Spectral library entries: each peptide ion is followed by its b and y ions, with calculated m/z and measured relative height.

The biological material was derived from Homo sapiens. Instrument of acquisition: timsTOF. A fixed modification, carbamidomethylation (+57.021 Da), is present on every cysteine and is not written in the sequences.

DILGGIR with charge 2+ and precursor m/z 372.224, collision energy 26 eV
515.330 [100] y5,
402.246 [32] y4,
229.118 [21] b2,
288.203 [14] y2,
345.224 [10] y3

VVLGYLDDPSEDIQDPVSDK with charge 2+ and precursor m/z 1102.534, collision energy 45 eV
875.451 [100] b8,
645.397 [76] b6,
1329.617 [53] y12,
760.424 [50] b7,
532.313 [45] b5,
1444.644 [28] y13,
1416.689 [24] b13,
1672.755 [24] y15

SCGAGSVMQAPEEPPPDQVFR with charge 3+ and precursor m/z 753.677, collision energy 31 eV
478.253 [100] y8^2+,
977.970 [45] y18^2+,
429.727 [40] y7^2+,
691.341 [38] y12^2+,
322.187 [35] y2,
305.091 [29] b3,
520.182 [26] b6,
433.150 [23] b5,
655.822 [23] y11^2+,
1084.542 [22] y9,
1175.482 [22] b12,
619.250 [22] b7,
955.500 [19] y8,
750.291 [19] b8,
878.349 [18] b9,
421.256 [17] y3,
1304.525 [17] b13,
549.314 [16] y4,
761.394 [15] y6,
1310.638 [15] y11,
376.129 [14] b4,
858.447 [14] y7,
949.387 [11] b10,
1213.585 [10] y10,
870.425 [9] y15^2+

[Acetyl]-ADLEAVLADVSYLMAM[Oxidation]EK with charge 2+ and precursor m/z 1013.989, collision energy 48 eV
342.166 [100] b3,
641.314 [80] b6,
494.228 [67] y4,
542.246 [67] b5,
754.398 [66] b7,
471.209 [62] b4,
625.268 [48] y5,
229.082 [47] b2,
1386.664 [41] y12,
1087.516 [40] y9,
825.435 [36] b8,
1273.580 [36] y11,
901.416 [32] y7,
988.448 [29] y8,
1556.770 [28] y14,
738.352 [26] y6,
423.191 [24] y3,
1202.543 [14] y10

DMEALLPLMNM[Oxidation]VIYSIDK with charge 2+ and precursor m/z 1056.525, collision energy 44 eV
447.154 [100] b4,
738.403 [96] y6,
560.238 [89] b5,
625.319 [79] y5,
1374.647 [70] b12,
673.323 [64] b6,
1439.727 [53] y12

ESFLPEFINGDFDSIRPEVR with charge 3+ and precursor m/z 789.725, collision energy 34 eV
945.971 [100] y16^2+,
364.150 [89] b3,
832.923 [58] y14^2+,
1002.513 [47] y17^2+,
645.826 [42] y11^2+,
477.234 [32] b4,
217.082 [31] b2,
617.315 [27] y10^2+,
702.847 [27] y12^2+,
559.801 [27] y9^2+,
703.330 [26] b6,
759.389 [26] y13^2+,
574.287 [25] b5,
1076.047 [24] y18^2+,
1119.563 [23] y19^2+,
1118.595 [22] y9,
274.187 [21] y2,
971.527 [16] y8,
963.482 [15] b8,
850.398 [15] b7,
856.500 [13] y7,
769.468 [12] y6,
1077.525 [10] b9

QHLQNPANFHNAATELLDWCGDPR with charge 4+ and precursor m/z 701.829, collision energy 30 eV
893.935 [100] b16^2+,
681.311 [85] y11^2+,
379.209 [67] b3,
621.310 [67] b5,
789.400 [66] b7,
395.204 [65] b7^2+,
509.724 [62] y8^2+,
950.477 [62] b17^2+,
604.251 [57] y5,
525.759 [56] b9^2+,
686.829 [53] b12^2+,
903.443 [53] b8,
566.266 [49] y9^2+,
1050.512 [46] b9,
444.220 [45] y4,
1007.990 [43] b18^2+,
837.393 [41] b15^2+,
718.363 [37] b6,
1018.441 [33] y8,
772.871 [33] b14^2+,
722.347 [31] b13^2+,
272.172 [29] y2,
1092.500 [29] y19^2+,
1149.521 [29] y20^2+,
790.330 [28] y6,
1301.613 [28] b11,
1101.030 [28] b19^2+,
387.199 [26] y3,
905.357 [26] y7